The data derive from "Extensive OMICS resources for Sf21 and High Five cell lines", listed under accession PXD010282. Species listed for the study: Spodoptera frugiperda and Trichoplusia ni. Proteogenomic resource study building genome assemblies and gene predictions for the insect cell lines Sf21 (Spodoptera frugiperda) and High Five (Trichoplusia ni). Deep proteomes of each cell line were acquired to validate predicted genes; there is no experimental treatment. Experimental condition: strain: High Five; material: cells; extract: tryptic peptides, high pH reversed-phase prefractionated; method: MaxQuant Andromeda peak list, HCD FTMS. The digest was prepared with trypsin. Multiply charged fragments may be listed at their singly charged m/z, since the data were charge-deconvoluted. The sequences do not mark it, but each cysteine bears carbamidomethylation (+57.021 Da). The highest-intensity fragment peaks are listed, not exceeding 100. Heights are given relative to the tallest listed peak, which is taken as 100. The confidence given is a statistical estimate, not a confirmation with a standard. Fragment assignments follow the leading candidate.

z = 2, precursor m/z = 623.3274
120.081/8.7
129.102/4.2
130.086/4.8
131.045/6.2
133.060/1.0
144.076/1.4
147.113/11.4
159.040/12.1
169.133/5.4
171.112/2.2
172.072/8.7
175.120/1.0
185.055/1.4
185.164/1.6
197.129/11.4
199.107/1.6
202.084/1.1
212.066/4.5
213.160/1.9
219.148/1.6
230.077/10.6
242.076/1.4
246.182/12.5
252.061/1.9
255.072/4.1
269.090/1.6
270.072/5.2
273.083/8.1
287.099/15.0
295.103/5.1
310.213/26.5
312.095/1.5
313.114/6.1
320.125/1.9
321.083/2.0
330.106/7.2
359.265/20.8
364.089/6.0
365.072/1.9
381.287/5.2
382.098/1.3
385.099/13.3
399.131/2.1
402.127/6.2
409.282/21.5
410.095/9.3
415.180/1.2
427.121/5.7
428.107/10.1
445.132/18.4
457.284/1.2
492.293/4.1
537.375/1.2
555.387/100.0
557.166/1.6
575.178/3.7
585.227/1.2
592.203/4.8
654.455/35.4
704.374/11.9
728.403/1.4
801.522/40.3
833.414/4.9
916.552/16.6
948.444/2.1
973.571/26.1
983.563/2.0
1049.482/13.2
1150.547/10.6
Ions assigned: 147.113 y1 +K, 246.182 y2 +V, 359.265 y3 +L, 555.387 y5 +PV, 654.455 y6 +V, 801.522 y7 +F, 916.552 y8 +D, 973.571 y9 +G, 159.040 b1 +[+43.0058]-D, 273.083 b2 +N, 330.106 b3 +G, 445.132 b4 +D, 592.203 b5 +F, 129.102 y1-H2O, 130.086 y1-NH3, 255.072 b2-H2O, 312.095 b3-H2O, 427.121 b4-H2O, 428.107 b4-NH3, 575.178 b5-NH3, 131.045 a1, 144.076 internal-NG-CO, 169.133 internal-VP-CO, 172.072 internal-NG, 185.164 internal-VL-CO, 197.129 internal-VP, 213.160 internal-VL, 287.099 internal-NGD, 310.213 internal-PVL, 320.125 internal-GDF, 409.282 internal-VPVL, 120.081 immonium F
Ranking: {"[+43.0058]-DNGDFVPVLVK": "85%", "anything else": "15%"}
PTMs: carbamylation on the N-terminus
Calculated mass: 1244.6401 Da
Error: +0.1 ppm
Backbone bonds with an ion: 9 of 10
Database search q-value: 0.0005
Protein match: 10 kDa heat shock protein, mitochondrial (Hsp10, A0A7G9U7K3)
Taxon: Trichoplusia ni
Precursor neutral mass: 1244.640 Da